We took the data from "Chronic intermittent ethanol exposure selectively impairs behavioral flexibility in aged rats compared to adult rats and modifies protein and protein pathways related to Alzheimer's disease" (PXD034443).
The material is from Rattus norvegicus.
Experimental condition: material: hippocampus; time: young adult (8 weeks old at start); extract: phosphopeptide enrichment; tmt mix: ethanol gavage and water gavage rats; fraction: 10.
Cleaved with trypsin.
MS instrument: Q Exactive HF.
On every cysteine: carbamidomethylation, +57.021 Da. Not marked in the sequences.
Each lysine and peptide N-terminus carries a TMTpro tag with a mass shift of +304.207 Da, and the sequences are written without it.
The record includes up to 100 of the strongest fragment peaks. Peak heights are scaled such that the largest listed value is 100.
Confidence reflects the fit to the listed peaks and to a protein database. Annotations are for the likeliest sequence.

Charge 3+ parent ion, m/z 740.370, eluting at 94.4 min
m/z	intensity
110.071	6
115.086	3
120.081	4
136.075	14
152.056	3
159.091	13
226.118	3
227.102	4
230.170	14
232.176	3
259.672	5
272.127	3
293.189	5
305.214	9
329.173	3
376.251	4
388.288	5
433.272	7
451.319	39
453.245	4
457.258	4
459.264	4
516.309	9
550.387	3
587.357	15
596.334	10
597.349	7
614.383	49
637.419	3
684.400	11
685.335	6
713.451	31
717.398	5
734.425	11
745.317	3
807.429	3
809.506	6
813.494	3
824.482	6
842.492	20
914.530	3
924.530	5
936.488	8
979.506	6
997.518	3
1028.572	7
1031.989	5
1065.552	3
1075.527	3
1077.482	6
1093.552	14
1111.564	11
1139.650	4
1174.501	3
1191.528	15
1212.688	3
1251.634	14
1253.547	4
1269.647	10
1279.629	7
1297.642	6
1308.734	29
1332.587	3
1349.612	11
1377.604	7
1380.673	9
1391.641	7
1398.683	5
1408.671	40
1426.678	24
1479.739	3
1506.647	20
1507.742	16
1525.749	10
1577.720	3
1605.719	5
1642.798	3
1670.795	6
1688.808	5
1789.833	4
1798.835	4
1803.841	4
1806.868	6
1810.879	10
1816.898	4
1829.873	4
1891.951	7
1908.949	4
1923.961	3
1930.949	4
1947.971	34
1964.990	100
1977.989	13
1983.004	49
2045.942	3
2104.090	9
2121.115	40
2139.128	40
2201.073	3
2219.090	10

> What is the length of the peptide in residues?
Its length is 12 residues.

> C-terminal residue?
K, lysine.

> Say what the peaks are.
F immonium = 120.08, Y immonium = 136.08, W immonium = 159.09, b2^2+ = 259.67, whole tag = 305.21, y1 = 451.32, b3-98 = 587.36, y2 = 614.38, b3 = 685.34, y3 = 713.45, b4-98 = 734.43, b9-17^2+ = 745.32, y4-18 = 824.48, y4 = 842.49, b6-98 = 979.51, y5 = 1028.57, b6 = 1077.48, b7-98 = 1093.55, b7-17 = 1174.50, b7 = 1191.53, b8-98 = 1279.63, a8 = 1349.61, b8 = 1377.60, b9-98 = 1408.67, b9 = 1506.65, b10-98 = 1507.74, a10 = 1577.72, b10 = 1605.72, b11-98 = 1670.80, precursor = 2219.09

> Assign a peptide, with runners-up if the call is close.
GRS[Phospho]FMNNWEVYK
Assignment confidence: 99%
Close rivals: none close

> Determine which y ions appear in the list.
y1, y2, y3, y4 and y5.

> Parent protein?
ATP-dependent 6-phosphofructokinase, muscle type (Pfkm, P47858), residues 375 to 386 (not unique: other genes encoding it, 1).

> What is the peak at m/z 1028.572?
m/z 1028.572 is y5: the last 5 residues (WEVYK), charge 1+.